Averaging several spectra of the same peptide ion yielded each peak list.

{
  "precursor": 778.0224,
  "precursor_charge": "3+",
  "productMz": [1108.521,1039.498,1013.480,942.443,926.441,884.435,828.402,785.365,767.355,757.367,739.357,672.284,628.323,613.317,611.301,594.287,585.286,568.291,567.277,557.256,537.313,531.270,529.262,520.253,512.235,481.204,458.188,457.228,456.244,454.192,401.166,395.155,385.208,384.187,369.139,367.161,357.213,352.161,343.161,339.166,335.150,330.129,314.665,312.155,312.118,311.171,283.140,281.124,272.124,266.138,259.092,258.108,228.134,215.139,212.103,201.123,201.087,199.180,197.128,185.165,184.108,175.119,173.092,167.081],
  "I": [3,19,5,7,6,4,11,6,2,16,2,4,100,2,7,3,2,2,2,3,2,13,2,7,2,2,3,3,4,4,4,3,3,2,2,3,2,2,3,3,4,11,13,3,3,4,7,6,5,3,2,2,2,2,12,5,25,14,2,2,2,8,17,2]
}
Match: AEEAGVDLVEIS[Phospho]PNAEPPVC[Carbamidomethyl]R - high, 99%
Molecular formula: C95H155N26O38PS; Calculated mass: 2331.0454 Da; Source protein: Translation initiation factor IF-3 (infC, P0A707); Taxon: Escherichia coli; Order taken from the database: A1-E2, I11-S12, P18-V19
Peak identities: 175.119 y1, 335.150 y2, 531.270 y4, 266.138 y4(2+), 628.323 y5, 314.665 y5(2+), 757.367 y6, 828.402 y7, 942.443 y8, 1039.498 y9, 520.253 y9(2+), 201.087 b2, 330.129 b3, 401.166 b4, 458.188 b5, 557.256 b6, 672.284 b7, 785.365 b8, 884.435 b9, 1013.480 b10, 611.301 y5-17, 739.357 y6-18, 312.118 b3-18, 767.355 b8-18, 173.092 a2, 529.262 a6, 184.108 int(PN-28), 197.128 int(PV), 212.103 int(PN), 228.134 int(AGV), 258.108 int(EAG), 259.092 int(EE), 272.124 int(GVD), 283.140 int(PNA), 343.161 int(AGVD), 385.208 int(GVDL), 457.228 int(DLVE)

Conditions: organism=Escherichia coli. Acquired with HCD fragmentation.